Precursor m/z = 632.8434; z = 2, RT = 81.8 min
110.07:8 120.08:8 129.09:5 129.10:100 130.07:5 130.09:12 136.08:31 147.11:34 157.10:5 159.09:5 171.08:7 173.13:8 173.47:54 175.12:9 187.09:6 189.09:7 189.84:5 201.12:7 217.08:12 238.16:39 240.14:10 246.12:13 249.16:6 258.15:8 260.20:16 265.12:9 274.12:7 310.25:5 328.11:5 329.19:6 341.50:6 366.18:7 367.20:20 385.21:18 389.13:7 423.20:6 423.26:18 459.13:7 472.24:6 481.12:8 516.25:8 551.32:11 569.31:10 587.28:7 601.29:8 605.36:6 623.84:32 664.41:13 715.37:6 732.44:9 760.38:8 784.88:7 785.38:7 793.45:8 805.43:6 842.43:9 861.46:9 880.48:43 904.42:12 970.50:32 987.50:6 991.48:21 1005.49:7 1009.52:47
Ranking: {"(+27.99)-VKESEIQYLK": "very likely"}
Mods: formylation on the N-terminus
Monoisotopic mass: 1263.6711 Da
Share of listed intensity explained: 59%
Source protein: Myosin phosphatase Rho-interacting protein (MPRIP, Q6WCQ1)
Residues: 908-917
Species: Homo sapiens
Fragment assignments: 129.10 [y1-18]; 1009.52 [y8]; 880.48 [y7]; 238.16 [b2-18]; 147.11 [y1]; 623.84 [prec-18^2+]; 136.08 [imm. Y]; 367.20 [b3-18]; 385.21 [b3]; 423.26 [y3]; 260.20 [y2]; 664.41 [y5]; 130.09 [y1-17]; 217.08 [internal ES]; 551.32 [y4]; 569.31 [y9^2+]; 240.14 [internal KE-18]; 842.43 [b7]; 601.29 [b5]; 793.45 [y6]; 258.15 [internal KE]; 1005.49 [b8]; 189.09 [internal ES-28]; 987.50 [b8-18]; 472.24 [b4]

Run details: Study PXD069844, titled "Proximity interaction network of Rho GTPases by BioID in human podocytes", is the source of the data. Species of origin: Homo sapiens. Sample details: material: immortalized podocytes, streptavidin pulldown; treatment: BioID bait Rac1; genotype: wild type. Digestion was done with trypsin. Source instrument: Orbitrap Fusion.